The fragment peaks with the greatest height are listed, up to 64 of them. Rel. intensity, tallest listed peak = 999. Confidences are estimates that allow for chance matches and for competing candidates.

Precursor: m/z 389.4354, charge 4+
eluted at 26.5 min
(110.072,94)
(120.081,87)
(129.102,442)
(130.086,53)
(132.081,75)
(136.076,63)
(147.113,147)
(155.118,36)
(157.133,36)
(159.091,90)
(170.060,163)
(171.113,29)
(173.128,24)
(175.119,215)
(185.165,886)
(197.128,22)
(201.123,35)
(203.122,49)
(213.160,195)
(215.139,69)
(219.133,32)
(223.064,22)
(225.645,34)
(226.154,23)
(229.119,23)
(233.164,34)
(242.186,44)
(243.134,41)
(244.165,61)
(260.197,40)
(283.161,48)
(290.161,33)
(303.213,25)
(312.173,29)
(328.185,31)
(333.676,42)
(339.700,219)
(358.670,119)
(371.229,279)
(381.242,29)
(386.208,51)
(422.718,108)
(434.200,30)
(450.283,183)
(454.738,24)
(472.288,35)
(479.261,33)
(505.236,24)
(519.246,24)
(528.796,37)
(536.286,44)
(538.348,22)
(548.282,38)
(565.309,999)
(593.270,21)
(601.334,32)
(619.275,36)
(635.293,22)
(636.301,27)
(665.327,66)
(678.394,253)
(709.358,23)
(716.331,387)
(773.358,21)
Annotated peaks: y1 +K at 147.113 | y2 +P at 244.165 | y6 at 636.301 | y7 +H at 773.358 | y11(2+) at 635.293 | y1-H2O at 129.102 | y1-NH3 at 130.086 | y2-H2O at 226.154 | y6-NH3 at 619.275 | y7-CH4SO at 709.358 | imm. H at 110.072 | imm. W at 159.091
Assignment: WVMVEHHSSAM(+15.99)PK
Certainty: 90%
PTMs: oxidation on M11
Calculated monoisotopic mass: 1553.7119 Da
Mass error: +0.4 ppm
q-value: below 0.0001
Measured neutral mass: 1553.712 Da

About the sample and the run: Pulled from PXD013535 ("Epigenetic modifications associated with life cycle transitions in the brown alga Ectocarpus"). The sample was taken from Ectocarpus siliculosus. Conditions of this sample: strain: Ec32; material: histones from isolated nuclei; extract: acid-extracted histones, SDS-PAGE gel band, protease digest. Protein cleavage by trypsin. Instrument and fragmentation method: Q Exactive HF-X, HCD.